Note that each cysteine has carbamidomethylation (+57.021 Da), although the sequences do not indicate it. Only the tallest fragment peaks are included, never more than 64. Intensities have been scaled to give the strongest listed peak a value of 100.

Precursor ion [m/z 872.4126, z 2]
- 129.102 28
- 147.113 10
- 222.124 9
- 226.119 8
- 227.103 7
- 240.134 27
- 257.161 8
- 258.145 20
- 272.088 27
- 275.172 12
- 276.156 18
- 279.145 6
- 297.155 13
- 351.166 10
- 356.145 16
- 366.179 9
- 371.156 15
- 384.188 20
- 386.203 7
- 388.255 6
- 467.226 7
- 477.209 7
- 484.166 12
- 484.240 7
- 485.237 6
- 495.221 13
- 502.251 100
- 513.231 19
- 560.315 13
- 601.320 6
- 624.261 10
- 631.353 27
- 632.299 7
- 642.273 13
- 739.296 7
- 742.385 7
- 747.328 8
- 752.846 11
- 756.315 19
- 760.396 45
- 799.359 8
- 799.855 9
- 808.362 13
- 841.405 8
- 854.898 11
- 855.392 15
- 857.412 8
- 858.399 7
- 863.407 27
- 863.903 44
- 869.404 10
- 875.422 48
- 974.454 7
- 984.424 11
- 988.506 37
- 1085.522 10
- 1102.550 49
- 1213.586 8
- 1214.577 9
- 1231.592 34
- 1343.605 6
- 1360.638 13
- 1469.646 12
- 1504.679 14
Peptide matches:
1) [-17.0265]-QKGSEENLDEAREQK: 99%
Mods: cyclisation to pyroglutamate on the N-terminus; Formula: C70H114N22O30; Explained intensity: 69%; Backbone bonds with an ion: 12 of 14; Precursor neutral mass: 1742.811 Da
Peak assignments: y1 +K at 147.113, y2 +Q at 275.172, y4 +RE at 560.315, y5 +A at 631.353, y6 +E at 760.396, y7 +D at 875.422, y8 +L at 988.506, y9 +N at 1102.550, y10 +E at 1231.592, y11 +E at 1360.638, y13 +GS at 1504.679, y13²⁺ at 752.846, b2 +[-17.0265]-QK at 240.134, b3 +G at 297.155, b4 +S at 384.188, b5 +E at 513.231, b6 +E at 642.273, b7 +N at 756.315, b8 +L at 869.404, b9 +D at 984.424, b13 at 1469.646, b14²⁺ +Q at 799.359, y1-H2O at 129.102, y2-H2O at 257.161, y2-NH3 at 258.145, y3-H2O at 386.203, y6-H2O at 742.385, y7-H2O at 857.412, y7-NH3 at 858.399, y9-NH3 at 1085.522, y10-H2O at 1213.586, y11-NH3 at 1343.605, b2-H2O at 222.124, b3-H2O at 279.145, b4-H2O at 366.179, b5-H2O at 495.221, b6-H2O at 624.261, b7-NH3 at 739.296, a5 at 485.237, a8 at 841.405, p-H2O²⁺ at 863.407, p-NH3²⁺ at 863.903, b14²⁺ M+1 at 799.855

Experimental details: The sample was prepared from Homo sapiens. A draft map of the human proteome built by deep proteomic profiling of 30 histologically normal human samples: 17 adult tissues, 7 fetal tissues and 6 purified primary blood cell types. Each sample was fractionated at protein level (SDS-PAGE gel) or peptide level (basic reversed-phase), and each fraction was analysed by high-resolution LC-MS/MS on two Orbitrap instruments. Conditions of this sample: clinical group: histologically normal; time: adult; material: frontal cortex; extract: basic reversed-phase peptide fractionation; method: basic reversed-phase fractionation, LTQ Orbitrap Elite; fraction: 01. Digestion of the proteins employed trypsin. Precursors were fragmented using HCD.